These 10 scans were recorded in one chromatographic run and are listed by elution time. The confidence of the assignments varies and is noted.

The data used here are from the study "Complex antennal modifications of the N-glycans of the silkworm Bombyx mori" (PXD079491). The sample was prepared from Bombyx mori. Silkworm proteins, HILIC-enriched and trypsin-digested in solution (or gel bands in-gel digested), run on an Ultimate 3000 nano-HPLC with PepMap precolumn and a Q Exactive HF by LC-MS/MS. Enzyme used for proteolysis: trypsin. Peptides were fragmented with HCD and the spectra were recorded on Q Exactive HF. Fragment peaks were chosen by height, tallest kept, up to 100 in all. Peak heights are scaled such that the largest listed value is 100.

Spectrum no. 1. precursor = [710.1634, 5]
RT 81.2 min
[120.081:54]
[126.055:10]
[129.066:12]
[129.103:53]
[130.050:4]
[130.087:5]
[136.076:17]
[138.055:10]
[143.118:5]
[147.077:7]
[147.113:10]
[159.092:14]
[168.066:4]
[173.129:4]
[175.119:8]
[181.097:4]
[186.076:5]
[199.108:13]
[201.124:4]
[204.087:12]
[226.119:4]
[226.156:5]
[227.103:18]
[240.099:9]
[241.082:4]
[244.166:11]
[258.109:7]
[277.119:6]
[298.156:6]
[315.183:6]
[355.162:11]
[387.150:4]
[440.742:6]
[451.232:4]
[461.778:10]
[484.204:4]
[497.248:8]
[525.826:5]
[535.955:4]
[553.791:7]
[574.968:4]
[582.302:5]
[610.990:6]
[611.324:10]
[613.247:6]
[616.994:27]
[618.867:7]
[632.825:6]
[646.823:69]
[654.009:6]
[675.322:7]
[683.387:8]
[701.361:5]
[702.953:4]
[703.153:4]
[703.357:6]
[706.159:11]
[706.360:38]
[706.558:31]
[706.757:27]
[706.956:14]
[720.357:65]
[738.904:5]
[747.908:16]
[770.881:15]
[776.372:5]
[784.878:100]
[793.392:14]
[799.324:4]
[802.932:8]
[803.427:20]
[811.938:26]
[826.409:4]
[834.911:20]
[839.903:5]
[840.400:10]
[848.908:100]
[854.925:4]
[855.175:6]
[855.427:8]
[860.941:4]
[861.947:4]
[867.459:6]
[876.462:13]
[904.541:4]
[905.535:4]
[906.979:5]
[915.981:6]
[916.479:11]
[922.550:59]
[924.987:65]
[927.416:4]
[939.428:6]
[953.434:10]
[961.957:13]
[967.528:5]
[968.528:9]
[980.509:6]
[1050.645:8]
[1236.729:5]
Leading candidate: RPQDNLRPEGEFEQPEQEEWKPAERPKPK as its M+2 isotope
Conf.: confident
Mods: none
Chemical formula: C155H238N46O50
Share of listed intensity explained: 79%
Backbone bonds with an ion: 17 of 28
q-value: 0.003
Assignments: 120.081 = immonium F, 129.103 = y1-H2O, 130.087 = y1-NH3, 147.113 = y1, 159.092 = immonium W, 199.108 = internal PE-CO, 226.119 = internal PQ, 226.156 = y2-H2O, 227.103 = internal PE, 240.099 = internal EQ-H2O, 244.166 = y2, 258.109 = internal EQ, 277.119 = internal EF, 315.183 = internal WK, 355.162 = internal EQP, 387.150 = internal EQE, 440.742 = b7^2+, 461.778 = y8^2+, 484.204 = internal EQPE, 497.248 = b4, 525.826 = y9^2+, 553.791 = b9^2+, 582.302 = b10^2+, 613.247 = internal PEQEE, 616.994 = y15^3+, 618.867 = y10^2+, 646.823 = b11^2+, 683.387 = y11^2+, 706.159 = p-H2O^5+, 706.360 = p-NH3^5+, 706.558 = p-NH3^5+ iso1, 706.757 = p-NH3^5+ iso2, 706.956 = p-NH3^5+ iso3, 720.357 = b12^2+, 738.904 = y12-H2O^2+, 747.908 = y12^2+, 776.372 = b13-NH3^2+, 784.878 = b13^2+, 799.324 = internal PEQEEW, 802.932 = y13-H2O^2+, 803.427 = y13-NH3^2+, 811.938 = y13^2+, 839.903 = b14-H2O^2+, 840.400 = b14-NH3^2+, 848.908 = b14^2+, 867.459 = y14-H2O^2+, 876.462 = y14^2+, 904.541 = y8-H2O, 915.981 = y15-H2O^2+, 916.479 = y15-NH3^2+, 922.550 = y8, 924.987 = y15^2+, 953.434 = b16-NH3^2+, 961.957 = b16^2+, 980.509 = y16-NH3^2+, 1050.645 = y9, 1236.729 = y10

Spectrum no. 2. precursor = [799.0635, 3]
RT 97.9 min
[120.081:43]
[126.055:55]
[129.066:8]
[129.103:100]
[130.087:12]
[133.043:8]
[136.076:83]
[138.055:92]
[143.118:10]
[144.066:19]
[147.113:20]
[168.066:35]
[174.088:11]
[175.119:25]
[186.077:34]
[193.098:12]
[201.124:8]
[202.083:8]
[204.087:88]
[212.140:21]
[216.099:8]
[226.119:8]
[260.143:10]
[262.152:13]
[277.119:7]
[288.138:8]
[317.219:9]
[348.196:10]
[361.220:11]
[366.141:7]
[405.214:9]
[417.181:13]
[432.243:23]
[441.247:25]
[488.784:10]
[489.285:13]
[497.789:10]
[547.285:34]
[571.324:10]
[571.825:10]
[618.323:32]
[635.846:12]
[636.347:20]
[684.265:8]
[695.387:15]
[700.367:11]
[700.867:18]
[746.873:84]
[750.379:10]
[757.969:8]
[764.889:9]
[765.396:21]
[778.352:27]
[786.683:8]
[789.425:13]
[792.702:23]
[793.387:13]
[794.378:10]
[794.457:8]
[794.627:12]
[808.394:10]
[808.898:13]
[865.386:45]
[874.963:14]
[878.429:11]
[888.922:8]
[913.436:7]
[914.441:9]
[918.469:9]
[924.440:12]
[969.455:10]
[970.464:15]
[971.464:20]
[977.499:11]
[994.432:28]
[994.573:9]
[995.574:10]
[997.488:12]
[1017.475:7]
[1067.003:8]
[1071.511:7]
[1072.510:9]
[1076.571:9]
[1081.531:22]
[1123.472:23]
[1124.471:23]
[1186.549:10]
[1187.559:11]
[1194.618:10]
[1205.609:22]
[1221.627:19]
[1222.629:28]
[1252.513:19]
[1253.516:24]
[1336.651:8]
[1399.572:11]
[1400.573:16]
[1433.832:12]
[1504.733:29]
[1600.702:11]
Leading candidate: KLQTSHVSLFEEESC(+57.02)AGEVSR as its M+2 isotope
Conf.: confident
Mods: carbamidomethylation on C15
Chemical formula: C100H161N29O37S
Share of listed intensity explained: 33%
Backbone bonds with an ion: 14 of 20
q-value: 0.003
Assignments: 120.081 = immonium F, 133.043 = immonium C(cam), 175.119 = y1, 262.152 = y2, 348.196 = b6^2+, 361.220 = y3, 432.243 = b8-H2O^2+, 441.247 = b8^2+, 488.784 = b9-H2O^2+, 489.285 = b9-H2O^2+ iso1, 497.789 = b9^2+, 547.285 = y5, 571.324 = b10^2+, 571.825 = b10^2+ iso1, 618.323 = y6, 635.846 = b11^2+, 636.347 = b11^2+ iso1, 695.387 = b6, 700.367 = b12^2+, 700.867 = b12^2+ iso1, 764.889 = b13^2+, 765.396 = b13^2+ iso1, 778.352 = y7, 794.457 = b7, 865.386 = y8, 994.432 = y9, 994.573 = b9, 995.574 = b9 iso1, 1123.472 = y10, 1124.471 = y10 iso1, 1252.513 = y11, 1253.516 = y11 iso1, 1399.572 = y12, 1400.573 = y12 iso1

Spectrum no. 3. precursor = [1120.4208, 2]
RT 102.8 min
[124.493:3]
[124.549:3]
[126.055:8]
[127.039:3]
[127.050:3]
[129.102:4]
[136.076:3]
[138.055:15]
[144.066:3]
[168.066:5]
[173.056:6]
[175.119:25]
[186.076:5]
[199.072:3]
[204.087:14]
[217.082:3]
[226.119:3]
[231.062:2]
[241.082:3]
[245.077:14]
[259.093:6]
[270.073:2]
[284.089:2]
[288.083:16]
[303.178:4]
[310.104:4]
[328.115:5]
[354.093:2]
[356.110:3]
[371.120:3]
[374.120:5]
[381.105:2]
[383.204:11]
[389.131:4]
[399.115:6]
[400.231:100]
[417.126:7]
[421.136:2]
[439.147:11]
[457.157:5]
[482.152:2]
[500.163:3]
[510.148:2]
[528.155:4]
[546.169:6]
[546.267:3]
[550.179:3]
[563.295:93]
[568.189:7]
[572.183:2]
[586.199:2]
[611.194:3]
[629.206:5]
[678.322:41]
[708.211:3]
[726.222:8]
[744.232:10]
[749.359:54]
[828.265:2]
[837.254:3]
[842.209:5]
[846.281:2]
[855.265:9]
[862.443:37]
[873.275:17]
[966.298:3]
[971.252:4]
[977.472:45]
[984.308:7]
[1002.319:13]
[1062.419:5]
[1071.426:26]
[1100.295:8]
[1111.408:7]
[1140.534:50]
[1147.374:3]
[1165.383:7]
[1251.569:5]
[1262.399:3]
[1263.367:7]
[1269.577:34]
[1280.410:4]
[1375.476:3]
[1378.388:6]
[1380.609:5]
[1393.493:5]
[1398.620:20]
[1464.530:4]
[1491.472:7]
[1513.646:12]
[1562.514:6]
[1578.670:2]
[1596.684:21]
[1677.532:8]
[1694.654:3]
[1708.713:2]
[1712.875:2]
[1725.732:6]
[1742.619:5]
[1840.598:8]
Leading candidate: GDDEET(+79.97)DEEYDLADYPQR
Conf.: confident
Mods: phosphorylation on T6
Chemical formula: C89H127N22O44P
Share of listed intensity explained: 82%
Backbone bonds with an ion: 16 of 17
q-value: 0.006
Protein match: Vasa intronic protein (101741313, H9JB09)
Assignments: 136.076 = immonium Y, 173.056 = b2, 175.119 = y1, 217.082 = internal DE-CO, 226.119 = internal PQ, 231.062 = internal DD, 241.082 = internal EE-H2O, 245.077 = internal DE, 259.093 = internal EE, 270.073 = b3-H2O, 288.083 = b3, 303.178 = y2, 356.110 = internal DEE-H2O, 374.120 = internal DEE, 383.204 = y3-NH3, 389.131 = a4, 399.115 = b4-H2O, 400.231 = y3, 417.126 = b4, 528.155 = b5-H2O, 546.169 = b5, 546.267 = y4-NH3, 563.295 = y4, 629.206 = b6-H3PO4, 678.322 = y5, 744.232 = b7-H3PO4, 749.359 = y6, 842.209 = b7, 862.443 = y7, 873.275 = b8-H3PO4, 971.252 = b8, 977.472 = y8, 1002.319 = b9-H3PO4, 1071.426 = p-H3PO4^2+, 1100.295 = b9, 1111.408 = p-H2O^2+, 1140.534 = y9, 1165.383 = b10-H3PO4, 1251.569 = y10-H2O, 1263.367 = b10, 1269.577 = y10, 1280.410 = b11-H3PO4, 1378.388 = b11, 1380.609 = y11-H2O, 1393.493 = b12-H3PO4, 1398.620 = y11, 1464.530 = b13-H3PO4, 1491.472 = b12, 1513.646 = y12, 1562.514 = b13, 1596.684 = y13-H3PO4, 1677.532 = b14, 1694.654 = y13, 1725.732 = y14-H3PO4, 1742.619 = b15-H3PO4, 1840.598 = b15

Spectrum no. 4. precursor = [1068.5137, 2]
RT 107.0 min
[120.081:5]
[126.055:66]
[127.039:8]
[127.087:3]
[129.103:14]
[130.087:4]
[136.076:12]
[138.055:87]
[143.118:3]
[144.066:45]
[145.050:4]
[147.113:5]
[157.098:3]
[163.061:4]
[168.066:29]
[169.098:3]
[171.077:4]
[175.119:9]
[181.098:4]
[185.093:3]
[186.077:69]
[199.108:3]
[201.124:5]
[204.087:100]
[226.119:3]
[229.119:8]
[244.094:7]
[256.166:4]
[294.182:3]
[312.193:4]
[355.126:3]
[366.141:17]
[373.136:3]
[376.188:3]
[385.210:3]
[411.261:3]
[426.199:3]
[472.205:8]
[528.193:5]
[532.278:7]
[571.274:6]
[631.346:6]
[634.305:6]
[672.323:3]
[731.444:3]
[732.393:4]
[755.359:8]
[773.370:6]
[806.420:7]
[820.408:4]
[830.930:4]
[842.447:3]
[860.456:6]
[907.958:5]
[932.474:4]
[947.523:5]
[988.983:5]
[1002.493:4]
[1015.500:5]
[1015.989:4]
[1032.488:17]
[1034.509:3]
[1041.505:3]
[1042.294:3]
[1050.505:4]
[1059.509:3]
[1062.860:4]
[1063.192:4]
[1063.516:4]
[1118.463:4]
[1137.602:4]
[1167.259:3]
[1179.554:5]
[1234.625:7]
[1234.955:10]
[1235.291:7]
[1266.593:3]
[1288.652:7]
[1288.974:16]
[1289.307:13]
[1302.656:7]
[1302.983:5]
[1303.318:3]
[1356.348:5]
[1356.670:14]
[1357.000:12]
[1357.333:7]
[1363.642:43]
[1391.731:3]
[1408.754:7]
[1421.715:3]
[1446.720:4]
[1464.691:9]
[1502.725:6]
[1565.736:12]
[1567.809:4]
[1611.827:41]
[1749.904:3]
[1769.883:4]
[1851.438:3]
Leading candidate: VEQDVTTPSFPDSVSEGDVK
Conf.: confident
Mods: none
Chemical formula: C91H142N22O37
Share of listed intensity explained: 17%
Backbone bonds with an ion: 11 of 19
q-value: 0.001
Protein match: Dihydrolipoyllysine-residue succinyltransferase component of 2-oxoglutarate dehydrogenase complex, mitochondrial (A0A8R2R8L7)
Assignments: 120.081 = immonium F, 129.103 = y1-H2O, 130.087 = y1-NH3, 147.113 = y1, 201.124 = a2, 229.119 = b2, 472.205 = b4, 571.274 = b5, 634.305 = y6, 672.323 = b6, 755.359 = b7-H2O, 773.370 = b7, 820.408 = y8, 1032.488 = y10, 1059.509 = p-H2O^2+, 1179.554 = y11, 1266.593 = y12, 1363.642 = y13, 1464.691 = y14, 1565.736 = y15

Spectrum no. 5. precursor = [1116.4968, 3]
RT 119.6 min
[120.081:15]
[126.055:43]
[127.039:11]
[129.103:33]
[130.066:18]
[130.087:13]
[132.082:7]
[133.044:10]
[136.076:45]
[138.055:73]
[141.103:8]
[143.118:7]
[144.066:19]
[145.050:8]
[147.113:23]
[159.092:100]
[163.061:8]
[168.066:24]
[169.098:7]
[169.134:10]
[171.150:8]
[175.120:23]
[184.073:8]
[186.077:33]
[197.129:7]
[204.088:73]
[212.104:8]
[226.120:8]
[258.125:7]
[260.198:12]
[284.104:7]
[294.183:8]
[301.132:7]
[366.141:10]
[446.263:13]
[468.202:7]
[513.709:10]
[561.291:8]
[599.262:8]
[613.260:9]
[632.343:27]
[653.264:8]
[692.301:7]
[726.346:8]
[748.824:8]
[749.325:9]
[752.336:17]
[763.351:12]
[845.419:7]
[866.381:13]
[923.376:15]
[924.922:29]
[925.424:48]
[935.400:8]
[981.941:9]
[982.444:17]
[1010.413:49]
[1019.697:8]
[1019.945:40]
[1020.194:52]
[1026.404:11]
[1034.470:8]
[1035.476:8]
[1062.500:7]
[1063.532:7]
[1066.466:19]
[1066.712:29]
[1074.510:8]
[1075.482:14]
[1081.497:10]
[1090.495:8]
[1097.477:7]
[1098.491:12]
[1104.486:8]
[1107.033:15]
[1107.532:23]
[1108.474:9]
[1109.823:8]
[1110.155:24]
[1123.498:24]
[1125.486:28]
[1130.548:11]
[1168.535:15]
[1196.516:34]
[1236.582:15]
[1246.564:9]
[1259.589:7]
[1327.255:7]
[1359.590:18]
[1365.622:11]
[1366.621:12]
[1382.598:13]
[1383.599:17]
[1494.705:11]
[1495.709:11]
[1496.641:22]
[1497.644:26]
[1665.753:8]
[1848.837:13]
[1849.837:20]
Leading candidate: NAHSQDVNC(+57.02)VAWNPSGNQELLSC(+57.02)SDDGEIK as its M+3 isotope
Conf.: tentative
Close rivals: NAHSQDVNC(+57.02)VAWNPSGN(+0.98)QELLSC(+57.02)SDDGEIK as its M+2 isotope, tentative; NAHSQDVNC(+57.02)VAWNPSGNQ(+0.98)ELLSC(+57.02)SDDGEIK as its M+2 isotope, doubtful
Deamidation and a 13C precursor both add about 1 Da.
Protein match: Probable cytosolic iron-sulfur protein assembly protein Ciao1 (767622, A0A8R2ASF1)
Assignments (best match): 129.103 = y1-H2O, 130.087 = y1-NH3, 133.044 = immonium C(cam), 147.113 = y1, 159.092 = immonium W, 260.198 = y2, 446.263 = y4, 513.709 = b9^2+, 561.291 = y5, 613.260 = internal PSGNQE, 653.264 = b6, 748.824 = b13^2+, 749.325 = b13^2+ iso1, 752.336 = b7, 763.351 = y7, 866.381 = b8, 923.376 = y8, 924.922 = y17^2+, 925.424 = y17^2+ iso1, 981.941 = y18^2+, 982.444 = y18^2+ iso1, 1010.413 = y9, 1026.404 = b9, 1066.466 = y19-NH3^2+, 1097.477 = a10, 1109.823 = p-NH3^3+, 1110.155 = p-NH3^3+ iso1, 1123.498 = y10, 1125.486 = b10, 1196.516 = b11, 1236.582 = y11, 1365.622 = y12, 1366.621 = y12 iso1, 1382.598 = b12, 1383.599 = b25-H2O^2+, 1496.641 = b13, 1497.644 = b13 iso1, 1848.837 = y17, 1849.837 = y17 iso1

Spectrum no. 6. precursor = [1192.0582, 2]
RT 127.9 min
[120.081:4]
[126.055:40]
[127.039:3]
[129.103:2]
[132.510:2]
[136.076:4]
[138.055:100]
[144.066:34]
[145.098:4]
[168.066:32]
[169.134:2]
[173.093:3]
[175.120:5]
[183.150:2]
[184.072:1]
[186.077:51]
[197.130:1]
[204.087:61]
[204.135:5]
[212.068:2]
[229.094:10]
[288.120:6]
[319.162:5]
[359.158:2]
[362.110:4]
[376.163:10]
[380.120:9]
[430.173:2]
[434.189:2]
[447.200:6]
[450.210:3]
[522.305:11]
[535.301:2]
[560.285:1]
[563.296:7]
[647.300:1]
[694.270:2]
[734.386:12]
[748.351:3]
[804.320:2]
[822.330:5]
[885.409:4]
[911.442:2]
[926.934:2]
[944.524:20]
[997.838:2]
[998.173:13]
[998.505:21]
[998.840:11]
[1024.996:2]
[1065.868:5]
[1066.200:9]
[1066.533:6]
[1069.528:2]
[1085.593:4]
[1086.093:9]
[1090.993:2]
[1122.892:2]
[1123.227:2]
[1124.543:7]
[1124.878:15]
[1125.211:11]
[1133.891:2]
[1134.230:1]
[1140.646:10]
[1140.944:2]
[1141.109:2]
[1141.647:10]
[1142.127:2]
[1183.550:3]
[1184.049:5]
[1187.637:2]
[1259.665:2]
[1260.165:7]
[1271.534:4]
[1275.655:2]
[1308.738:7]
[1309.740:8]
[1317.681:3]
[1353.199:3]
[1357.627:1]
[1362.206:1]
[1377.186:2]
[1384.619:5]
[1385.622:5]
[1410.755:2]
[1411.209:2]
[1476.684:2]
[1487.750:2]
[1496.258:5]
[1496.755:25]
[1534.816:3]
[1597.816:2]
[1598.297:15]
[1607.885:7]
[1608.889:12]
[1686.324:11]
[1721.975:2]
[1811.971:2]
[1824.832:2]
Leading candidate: NNFALGYQSGDFALHTNVDN(+0.98)GK
Conf.: leaning
Assignments: 120.081 = immonium F, 129.103 = y1-H2O, 136.076 = immonium Y, 204.135 = y2, 212.068 = b2-NH3, 229.094 = b2, 319.162 = y3, 376.163 = b3, 430.173 = b4-NH3, 434.189 = y4, 447.200 = b4, 560.285 = b5, 647.300 = y6, 748.351 = y7, 885.409 = y8, 1069.528 = y10, 1183.550 = p-NH3^2+, 1184.049 = p-NH3^2+ iso1, 1357.627 = a13, 1385.622 = b13

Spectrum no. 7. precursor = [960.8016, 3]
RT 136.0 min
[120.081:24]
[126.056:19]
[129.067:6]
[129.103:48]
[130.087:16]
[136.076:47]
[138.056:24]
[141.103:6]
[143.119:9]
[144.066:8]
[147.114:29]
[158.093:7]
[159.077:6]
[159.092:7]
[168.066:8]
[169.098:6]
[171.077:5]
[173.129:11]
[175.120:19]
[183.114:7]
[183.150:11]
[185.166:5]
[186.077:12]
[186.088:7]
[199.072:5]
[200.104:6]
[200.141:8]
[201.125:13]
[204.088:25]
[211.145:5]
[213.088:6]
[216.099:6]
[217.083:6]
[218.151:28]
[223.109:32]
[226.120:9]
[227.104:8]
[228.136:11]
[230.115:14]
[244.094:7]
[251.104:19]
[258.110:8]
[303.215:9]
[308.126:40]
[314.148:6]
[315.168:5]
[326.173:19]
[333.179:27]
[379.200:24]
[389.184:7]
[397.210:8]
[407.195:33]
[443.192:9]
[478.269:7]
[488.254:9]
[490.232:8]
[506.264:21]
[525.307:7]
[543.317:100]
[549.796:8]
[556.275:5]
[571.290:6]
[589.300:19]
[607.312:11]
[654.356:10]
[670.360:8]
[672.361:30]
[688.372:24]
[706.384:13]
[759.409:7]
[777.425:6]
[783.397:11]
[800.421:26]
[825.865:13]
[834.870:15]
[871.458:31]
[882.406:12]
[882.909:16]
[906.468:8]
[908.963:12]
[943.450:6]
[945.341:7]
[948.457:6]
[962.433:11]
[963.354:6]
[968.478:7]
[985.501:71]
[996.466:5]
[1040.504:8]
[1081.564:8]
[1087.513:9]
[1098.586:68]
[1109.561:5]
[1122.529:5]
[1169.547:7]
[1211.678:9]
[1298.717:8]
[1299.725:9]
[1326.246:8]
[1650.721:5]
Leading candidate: SYGVVTVAEDTSEENSIINAQEPIDAK as its M+1 isotope
Conf.: confident
Mods: none
Chemical formula: C122H195N31O49
Share of listed intensity explained: 72%
Backbone bonds with an ion: 19 of 26
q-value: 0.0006
Assignments: 129.103 = y1-H2O, 130.087 = y1-NH3, 136.076 = immonium Y, 147.114 = y1, 158.093 = internal NA-CO, 183.150 = internal PI-CO, 186.088 = internal NA, 199.072 = internal DT-H2O, 200.104 = internal AQ, 200.141 = y2-H2O, 201.125 = y2-NH3, 211.145 = internal PI, 216.099 = internal EN-CO, 217.083 = internal DT, 218.151 = y2, 223.109 = a2, 227.104 = internal EP, 228.136 = internal IN, 230.115 = internal QE-CO, 244.094 = internal EN, 251.104 = b2, 258.110 = internal QE, 308.126 = b3, 314.148 = internal NAQ, 315.168 = y3-H2O, 326.173 = internal PID, 333.179 = y3, 379.200 = a4, 389.184 = b4-H2O, 397.210 = internal PIDA, 407.195 = b4, 443.192 = internal NAQE, 478.269 = a5, 488.254 = b5-H2O, 506.264 = b5, 525.307 = y5-H2O, 543.317 = y5, 549.796 = y10^2+, 589.300 = b6-H2O, 607.312 = b6, 654.356 = y6-H2O, 672.361 = y6, 688.372 = b7-H2O, 706.384 = b7, 759.409 = b8-H2O, 777.425 = b8, 783.397 = y7-NH3, 800.421 = y7, 871.458 = y8, 906.468 = b9, 968.478 = y9-NH3, 985.501 = y9, 1081.564 = y10-NH3, 1087.513 = y20^2+, 1098.586 = y10, 1122.529 = b11, 1211.678 = y11, 1650.721 = b16-H2O

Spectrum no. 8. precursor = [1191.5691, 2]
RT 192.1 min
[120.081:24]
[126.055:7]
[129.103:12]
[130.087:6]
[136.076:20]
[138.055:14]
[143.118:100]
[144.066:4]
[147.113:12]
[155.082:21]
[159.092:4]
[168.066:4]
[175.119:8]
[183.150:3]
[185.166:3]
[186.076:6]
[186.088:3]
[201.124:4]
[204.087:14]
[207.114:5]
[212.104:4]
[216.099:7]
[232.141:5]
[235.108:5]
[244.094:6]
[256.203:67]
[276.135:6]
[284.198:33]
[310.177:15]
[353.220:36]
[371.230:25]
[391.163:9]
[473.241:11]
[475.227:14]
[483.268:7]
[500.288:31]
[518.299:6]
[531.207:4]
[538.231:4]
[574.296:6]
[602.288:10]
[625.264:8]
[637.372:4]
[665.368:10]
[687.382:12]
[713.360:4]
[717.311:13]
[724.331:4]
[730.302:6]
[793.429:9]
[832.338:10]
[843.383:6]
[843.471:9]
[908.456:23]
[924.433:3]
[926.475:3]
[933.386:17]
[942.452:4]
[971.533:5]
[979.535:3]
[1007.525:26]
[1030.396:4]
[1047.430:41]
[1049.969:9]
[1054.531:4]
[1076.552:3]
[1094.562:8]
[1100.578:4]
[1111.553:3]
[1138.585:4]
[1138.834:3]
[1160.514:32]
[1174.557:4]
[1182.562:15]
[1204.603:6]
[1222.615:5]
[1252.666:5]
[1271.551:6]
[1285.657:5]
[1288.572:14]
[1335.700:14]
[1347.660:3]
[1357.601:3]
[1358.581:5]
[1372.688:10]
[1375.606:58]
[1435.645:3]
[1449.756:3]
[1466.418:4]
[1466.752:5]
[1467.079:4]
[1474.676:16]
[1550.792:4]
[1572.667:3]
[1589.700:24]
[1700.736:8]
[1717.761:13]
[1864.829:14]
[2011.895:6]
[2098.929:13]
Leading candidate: (+57.02)-ILSFFQDVSQLNTDDEYYK
Conf.: tentative
Assignments: 120.081 = immonium F, 129.103 = y1-H2O, 130.087 = y1-NH3, 136.076 = immonium Y, 143.118 = a1, 147.113 = y1, 201.124 = internal LS, 207.114 = internal SF-CO, 216.099 = internal SQ, 235.108 = internal SF, 244.094 = internal QD, 256.203 = a2, 276.135 = internal FQ, 284.198 = b2, 310.177 = y2, 353.220 = b3-H2O, 371.230 = b3, 391.163 = internal FQD, 473.241 = y3, 500.288 = b4-H2O, 518.299 = b4, 538.231 = internal FFQD, 602.288 = y4, 637.372 = a5, 665.368 = b5, 717.311 = y5, 793.429 = b6, 832.338 = y6, 908.456 = b7, 933.386 = y7, 1007.525 = b8, 1030.396 = y8-NH3, 1047.430 = y8, 1049.969 = y17^2+, 1076.552 = b9-H2O, 1094.562 = b9, 1160.514 = y9, 1182.562 = p-H2O^2+, 1204.603 = b10-H2O, 1222.615 = b10, 1271.551 = y10-NH3, 1288.572 = y10, 1335.700 = b11, 1357.601 = y11-H2O, 1358.581 = y11-NH3, 1375.606 = y11, 1474.676 = y12, 1550.792 = b13, 1572.667 = y13-NH3, 1589.700 = y13, 1700.736 = y14-NH3, 1717.761 = y14, 1864.829 = y15, 2011.895 = y16, 2098.929 = y17

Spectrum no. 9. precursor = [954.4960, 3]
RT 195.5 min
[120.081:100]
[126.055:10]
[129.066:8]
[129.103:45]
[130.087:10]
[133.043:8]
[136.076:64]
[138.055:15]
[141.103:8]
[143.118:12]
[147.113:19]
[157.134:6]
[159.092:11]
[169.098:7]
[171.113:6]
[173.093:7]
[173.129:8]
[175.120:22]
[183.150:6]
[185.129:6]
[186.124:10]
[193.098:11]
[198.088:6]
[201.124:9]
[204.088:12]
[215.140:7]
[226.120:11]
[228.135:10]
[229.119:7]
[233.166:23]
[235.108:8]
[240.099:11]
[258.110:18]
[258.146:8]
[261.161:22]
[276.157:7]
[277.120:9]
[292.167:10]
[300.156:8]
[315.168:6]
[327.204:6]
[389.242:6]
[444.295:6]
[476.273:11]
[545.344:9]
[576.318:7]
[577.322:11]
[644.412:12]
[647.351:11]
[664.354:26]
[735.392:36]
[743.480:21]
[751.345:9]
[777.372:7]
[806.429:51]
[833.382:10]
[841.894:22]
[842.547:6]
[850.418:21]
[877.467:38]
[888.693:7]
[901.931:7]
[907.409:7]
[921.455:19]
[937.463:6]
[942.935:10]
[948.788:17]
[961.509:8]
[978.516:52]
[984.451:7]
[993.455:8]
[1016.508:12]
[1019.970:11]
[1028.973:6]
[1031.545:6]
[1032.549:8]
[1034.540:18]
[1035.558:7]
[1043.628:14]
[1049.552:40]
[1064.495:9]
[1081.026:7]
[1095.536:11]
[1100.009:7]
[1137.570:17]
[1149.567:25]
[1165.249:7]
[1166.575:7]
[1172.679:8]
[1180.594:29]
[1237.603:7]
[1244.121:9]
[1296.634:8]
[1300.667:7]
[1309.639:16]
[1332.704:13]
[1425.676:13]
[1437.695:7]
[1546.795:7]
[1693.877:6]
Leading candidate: FLINVLEGSGHFDVC(+57.02)EGGSVVVTGLVR as its M+1 isotope
Conf.: leaning
Close rivals: FLIN(+0.98)VLEGSGHFDVC(+57.02)EGGSVVVTGLVR, doubtful
Deamidation and a 13C precursor both add about 1 Da.
Protein match: Fatty acid synthase (A0A8R2R2F9)
Assignments (best match): 120.081 = immonium F, 133.043 = immonium C(cam), 175.120 = y1, 233.166 = a2, 258.146 = internal VTG, 261.161 = b2, 300.156 = internal LEG, 327.204 = internal INV, 444.295 = y4, 545.344 = y5, 644.412 = y6, 743.480 = y7, 842.547 = y8, 1016.508 = y20^2+, 1043.628 = y11, 1081.026 = y21^2+, 1137.570 = y22^2+, 1149.567 = b22-H2O^2+, 1172.679 = y12, 1237.603 = b24^2+, 1244.121 = y24^2+, 1300.667 = y25^2+, 1332.704 = y13, 1546.795 = y15, 1693.877 = y16

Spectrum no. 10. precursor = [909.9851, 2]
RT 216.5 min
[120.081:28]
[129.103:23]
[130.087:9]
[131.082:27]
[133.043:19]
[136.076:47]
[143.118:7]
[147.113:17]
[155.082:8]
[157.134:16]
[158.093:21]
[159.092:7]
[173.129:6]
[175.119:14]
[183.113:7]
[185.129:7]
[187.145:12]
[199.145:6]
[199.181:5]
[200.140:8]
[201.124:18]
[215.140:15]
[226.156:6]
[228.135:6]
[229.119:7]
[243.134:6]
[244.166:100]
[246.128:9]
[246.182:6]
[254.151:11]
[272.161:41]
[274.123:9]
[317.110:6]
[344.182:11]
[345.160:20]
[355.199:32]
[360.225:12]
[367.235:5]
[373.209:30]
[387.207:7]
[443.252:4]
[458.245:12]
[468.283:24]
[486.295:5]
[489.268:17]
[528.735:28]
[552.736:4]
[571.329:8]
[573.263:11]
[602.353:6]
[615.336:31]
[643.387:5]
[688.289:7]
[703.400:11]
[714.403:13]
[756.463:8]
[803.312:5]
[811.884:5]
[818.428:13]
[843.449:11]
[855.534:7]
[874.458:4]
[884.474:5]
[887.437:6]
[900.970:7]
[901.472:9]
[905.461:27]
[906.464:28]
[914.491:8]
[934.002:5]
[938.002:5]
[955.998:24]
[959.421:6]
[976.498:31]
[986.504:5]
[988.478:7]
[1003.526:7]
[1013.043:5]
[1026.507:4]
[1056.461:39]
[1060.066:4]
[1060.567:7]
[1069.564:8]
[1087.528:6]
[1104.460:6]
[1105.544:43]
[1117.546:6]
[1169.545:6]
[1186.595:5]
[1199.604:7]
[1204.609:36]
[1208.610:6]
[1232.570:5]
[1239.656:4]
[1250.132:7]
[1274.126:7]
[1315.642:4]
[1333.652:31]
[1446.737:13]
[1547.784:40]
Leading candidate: (+57.02)-TITLEVEASDTIENVK
Conf.: tentative
Assignments: 129.103 = y1-H2O, 130.087 = y1-NH3, 131.082 = a1, 147.113 = y1, 187.145 = internal IT-CO, 201.124 = internal EV-CO, 215.140 = internal IT, 229.119 = internal EV, 243.134 = internal LE, 244.166 = a2, 246.182 = y2, 254.151 = b2-H2O, 272.161 = b2, 344.182 = internal TLE, 355.199 = b3-H2O, 360.225 = y3, 373.209 = b3, 443.252 = internal TLEV, 468.283 = b4-H2O, 486.295 = b4, 489.268 = y4, 602.353 = y5, 615.336 = b5, 703.400 = y6, 714.403 = b6, 818.428 = y7, 843.449 = b7, 900.970 = p-H2O^2+, 901.472 = p-H2O^2+ iso1, 905.461 = y8, 906.464 = y8 iso1, 914.491 = b8, 976.498 = y9, 1087.528 = y10-H2O, 1105.544 = y10, 1186.595 = y11-H2O, 1204.609 = y11, 1315.642 = y12-H2O, 1333.652 = y12, 1446.737 = y13, 1547.784 = y14